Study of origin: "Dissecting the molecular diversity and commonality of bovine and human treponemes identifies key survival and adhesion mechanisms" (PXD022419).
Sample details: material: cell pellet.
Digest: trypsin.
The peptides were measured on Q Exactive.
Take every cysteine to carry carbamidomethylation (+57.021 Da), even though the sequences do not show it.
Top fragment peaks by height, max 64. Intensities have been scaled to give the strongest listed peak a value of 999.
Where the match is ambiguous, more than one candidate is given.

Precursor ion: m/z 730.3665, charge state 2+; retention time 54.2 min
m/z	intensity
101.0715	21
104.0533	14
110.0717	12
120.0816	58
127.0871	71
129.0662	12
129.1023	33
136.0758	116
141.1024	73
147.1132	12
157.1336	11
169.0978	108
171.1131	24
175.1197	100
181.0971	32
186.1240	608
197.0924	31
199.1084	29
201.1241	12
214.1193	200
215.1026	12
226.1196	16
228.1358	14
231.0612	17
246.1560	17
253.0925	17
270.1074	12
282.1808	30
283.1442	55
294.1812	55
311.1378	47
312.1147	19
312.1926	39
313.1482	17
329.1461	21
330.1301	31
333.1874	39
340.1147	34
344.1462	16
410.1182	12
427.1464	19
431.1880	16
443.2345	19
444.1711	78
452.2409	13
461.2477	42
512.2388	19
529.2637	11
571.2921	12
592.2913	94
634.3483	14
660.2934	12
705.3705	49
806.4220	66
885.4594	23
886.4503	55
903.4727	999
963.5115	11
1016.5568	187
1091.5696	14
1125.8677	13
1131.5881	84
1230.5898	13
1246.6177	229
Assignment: NVDDLPTLMQSAR
Confidence: very strong
Modifications: none; Monoisotopic mass: 1458.7137 Da; Precursor error: +3.3 ppm; Share of listed intensity explained: 80%; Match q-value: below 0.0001; Protein match: Pyridine nucleotide-disulfide oxidoreductase (FUT82_17000, A0A0B7GSM5); Residues: 748-760; Precursor neutral mass: 1458.718 Da; Residues whose order the peaks leave open: N1-V2
What each peak is: 101.0715 (imm. Q), 104.0533 (imm. M), 171.1131 (internal PT-CO), 175.1197 (y1), 181.0971 (internal PT-H2O), 186.1240 (a2), 197.0924 (b2-NH3), 199.1084 (internal PT), 214.1193 (b2), 215.1026 (internal VD), 231.0612 (internal DD), 246.1560 (y2), 294.1812 (internal LPT-H2O), 311.1378 (b3-H2O), 312.1147 (b3-NH3), 312.1926 (internal LPT), 329.1461 (b3), 330.1301 (internal VDD), 333.1874 (y3), 344.1462 (internal DDL), 427.1464 (b4-NH3), 443.2345 (y4-H2O), 444.1711 (b4), 452.2409 (y8++), 461.2477 (y4), 571.2921 (internal PTLMQ), 592.2913 (y5), 705.3705 (y6), 806.4220 (y7), 885.4594 (y8-H2O), 886.4503 (y8-NH3), 903.4727 (y8), 1016.5568 (y9), 1131.5881 (y10), 1246.6177 (y11)